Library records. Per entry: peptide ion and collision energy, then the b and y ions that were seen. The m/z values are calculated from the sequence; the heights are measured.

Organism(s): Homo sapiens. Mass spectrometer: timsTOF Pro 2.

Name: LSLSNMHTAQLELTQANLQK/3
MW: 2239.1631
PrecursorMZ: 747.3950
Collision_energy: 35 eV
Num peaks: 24
388.255 87 y(3)+
502.298 24 y(4)+
542.266 97 b(10)++
573.336 85 y(5)+
598.808 46 b(11)++
643.359 52 y(11)++
663.330 78 b(12)++
701.394 56 y(6)+
770.395 61 b(14)++
783.382 41 b(7)+
797.931 53 y(14)++
802.442 55 y(7)+
834.425 78 b(15)++
884.429 27 b(8)+
915.526 63 y(8)+
955.467 32 b(9)+
963.989 50 y(17)++
1020.531 100 y(18)++
1044.568 20 y(9)+
1064.047 53 y(19)++
1083.525 34 b(10)+
1157.652 72 y(10)+
1196.609 50 b(11)+
1325.652 60 b(12)+

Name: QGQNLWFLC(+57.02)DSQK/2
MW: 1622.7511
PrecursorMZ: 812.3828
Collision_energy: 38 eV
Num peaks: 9
362.203 63 y(3)+
637.261 58 y(5)+
727.352 27 b(6)+
750.345 100 y(6)+
874.421 64 b(7)+
897.413 26 y(7)+
1083.493 78 y(8)+
1196.577 11 y(9)+
1310.620 42 y(10)+

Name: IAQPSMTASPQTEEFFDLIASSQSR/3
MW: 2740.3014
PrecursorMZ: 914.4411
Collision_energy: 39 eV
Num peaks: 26
313.187 47 b(3)+
390.210 67 y(3)+
477.242 40 y(4)+
497.272 38 b(5)+
562.291 59 y(10)++
564.274 80 y(5)+
628.312 73 b(6)+
635.311 63 y(6)+
729.360 55 b(7)+
748.395 51 y(7)+
800.397 38 b(8)+
815.391 7 y(14)++
861.479 34 y(8)+
887.429 36 b(9)+
927.947 40 y(16)++
971.463 50 y(17)++
976.506 100 y(9)+
1112.541 43 b(11)+
1123.026 42 y(20)++
1123.574 58 y(10)+
1213.588 8 b(12)+
1215.068 25 y(22)++
1270.643 8 y(11)+
1279.097 40 y(23)++
1342.631 41 b(13)+
1471.673 20 b(14)+

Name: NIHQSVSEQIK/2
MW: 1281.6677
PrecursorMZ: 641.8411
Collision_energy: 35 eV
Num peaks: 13
365.193 100 b(3)+
388.255 73 y(3)+
517.298 48 y(4)+
580.284 65 b(5)+
604.330 57 y(5)+
679.352 63 b(6)+
703.398 63 y(6)+
790.430 97 y(7)+
895.427 68 b(8)+
918.489 53 y(8)+
1023.485 73 b(9)+
1055.548 49 y(9)+
1136.569 31 b(10)+

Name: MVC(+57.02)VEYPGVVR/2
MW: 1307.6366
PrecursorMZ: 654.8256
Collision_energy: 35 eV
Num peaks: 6
391.147 95 b(3)+
527.330 32 y(5)+
690.393 73 y(6)+
819.436 100 y(7)+
918.504 52 y(8)+
1078.535 65 y(9)+

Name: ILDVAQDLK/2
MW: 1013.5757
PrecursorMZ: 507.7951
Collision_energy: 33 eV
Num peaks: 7
260.197 69 y(2)+
375.224 100 y(3)+
503.282 56 y(4)+
574.320 50 y(5)+
673.388 45 y(6)+
788.415 87 y(7)+
901.499 43 y(8)+

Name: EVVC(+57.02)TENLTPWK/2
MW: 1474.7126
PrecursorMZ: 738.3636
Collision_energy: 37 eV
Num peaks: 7
328.187 10 b(3)+
333.192 61 y(2)+
430.245 92 y(3)+
488.217 65 b(4)+
988.510 100 y(8)+
1148.541 88 y(9)+
1247.609 57 y(10)+

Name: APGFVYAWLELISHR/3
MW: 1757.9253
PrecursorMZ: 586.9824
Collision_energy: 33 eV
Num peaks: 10
399.210 74 y(3)+
512.294 100 y(4)+
562.814 61 y(9)++
625.378 42 y(5)+
635.319 57 b(6)+
706.356 35 b(7)+
754.421 49 y(6)+
867.505 24 y(7)+
892.435 44 b(8)+
1005.519 45 b(9)+

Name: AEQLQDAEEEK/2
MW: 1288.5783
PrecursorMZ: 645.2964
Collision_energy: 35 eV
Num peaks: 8
329.146 100 b(3)+
442.230 59 b(4)+
534.241 75 y(4)+
605.278 72 y(5)+
720.305 82 y(6)+
848.363 51 y(7)+
961.447 71 y(8)+
1089.506 67 y(9)+

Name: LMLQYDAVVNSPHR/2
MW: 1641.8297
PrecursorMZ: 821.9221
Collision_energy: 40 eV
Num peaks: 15
245.132 50 b(2)+
358.216 100 b(3)+
409.231 79 y(3)+
486.274 47 b(4)+
610.306 65 y(5)+
649.338 58 b(5)+
709.374 69 y(6)+
764.365 38 b(6)+
808.442 77 y(7)+
835.402 47 b(7)+
879.480 96 y(8)+
994.506 30 y(9)+
1157.570 40 y(10)+
1234.614 10 b(11)+
1285.628 24 y(11)+

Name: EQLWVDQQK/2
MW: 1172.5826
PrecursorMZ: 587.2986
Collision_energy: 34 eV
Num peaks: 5
258.108 100 b(2)+
518.257 94 y(4)+
617.325 92 y(5)+
803.405 15 y(6)+
916.489 90 y(7)+

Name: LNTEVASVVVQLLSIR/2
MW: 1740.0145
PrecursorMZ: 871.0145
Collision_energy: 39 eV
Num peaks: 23
228.134 20 b(2)+
288.203 27 y(2)+
329.182 19 b(3)+
375.235 13 y(3)+
458.225 37 b(4)+
488.319 13 y(4)+
557.293 58 b(5)+
601.403 28 y(5)+
628.330 23 b(6)+
715.362 38 b(7)+
729.462 72 y(6)+
814.430 11 b(8)+
828.530 100 y(7)+
913.499 21 b(9)+
927.599 78 y(8)+
1012.567 26 b(10)+
1026.667 26 y(9)+
1113.699 57 y(10)+
1184.736 79 y(11)+
1253.710 23 b(12)+
1283.805 35 y(12)+
1366.794 22 b(13)+
1412.847 16 y(13)+

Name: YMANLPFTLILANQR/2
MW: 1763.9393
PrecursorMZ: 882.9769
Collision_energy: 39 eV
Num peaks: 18
295.111 51 b(2)+
366.148 70 b(3)+
417.220 48 y(3)+
480.191 86 b(4)+
488.258 61 y(4)+
593.275 99 b(5)+
601.342 77 y(5)+
690.328 21 b(6)+
714.426 46 y(6)+
827.510 33 y(7)+
837.396 11 b(7)+
928.557 31 y(8)+
938.444 61 b(8)+
1075.626 40 y(9)+
1164.612 48 b(10)+
1172.679 100 y(10)+
1277.696 59 b(11)+
1470.843 21 y(13)+

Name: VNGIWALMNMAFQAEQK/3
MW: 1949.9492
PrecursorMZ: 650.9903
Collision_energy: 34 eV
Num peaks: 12
271.140 75 b(3)+
475.251 66 y(4)+
599.273 62 y(10)++
603.310 74 y(5)+
641.341 31 b(6)+
750.378 57 y(6)+
754.425 100 b(7)+
784.373 74 y(13)++
821.415 66 y(7)+
885.465 71 b(8)+
926.448 94 y(16)++
1381.660 95 y(12)+